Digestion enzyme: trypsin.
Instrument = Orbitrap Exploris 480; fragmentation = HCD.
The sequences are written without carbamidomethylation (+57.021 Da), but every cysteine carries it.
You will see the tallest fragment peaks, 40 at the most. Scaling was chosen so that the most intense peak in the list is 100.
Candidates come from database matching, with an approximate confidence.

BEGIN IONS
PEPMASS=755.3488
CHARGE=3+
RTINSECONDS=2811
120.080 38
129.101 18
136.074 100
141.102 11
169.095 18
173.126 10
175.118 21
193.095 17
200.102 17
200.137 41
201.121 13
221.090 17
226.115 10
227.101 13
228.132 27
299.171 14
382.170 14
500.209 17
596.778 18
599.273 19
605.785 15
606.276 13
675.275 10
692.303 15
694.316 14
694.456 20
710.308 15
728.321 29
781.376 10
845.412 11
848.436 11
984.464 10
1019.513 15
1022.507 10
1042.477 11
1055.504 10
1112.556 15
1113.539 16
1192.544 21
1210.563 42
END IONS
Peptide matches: {"NLADFMAQYPATNVEVAGHTD": 0.90}
Formula: C98H146N26O34S
Precursor error: +1.3 ppm
Intensity explained: 62%
Backbone bonds with an ion: 8 of 20
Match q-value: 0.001
Precursor neutral mass: 2263.025 Da
Termini: one end was not made by the enzyme
Marked peaks: 120.080: F immonium, 136.074: Y immonium, 141.102: internal PA-CO, 169.095: internal PA, 200.102: internal AQ, 200.137: a2+, 228.132: b2+, 299.171: b3+, 500.209: y5+, 596.778: y12-H2O++, 599.273: y6+, 605.785: y12++, 675.275: b6-NH3+, 692.303: b6+, 710.308: y7-H2O+, 728.321: y7+, 1042.477: y10+, 1192.544: y12-H2O+, 1210.563: y12+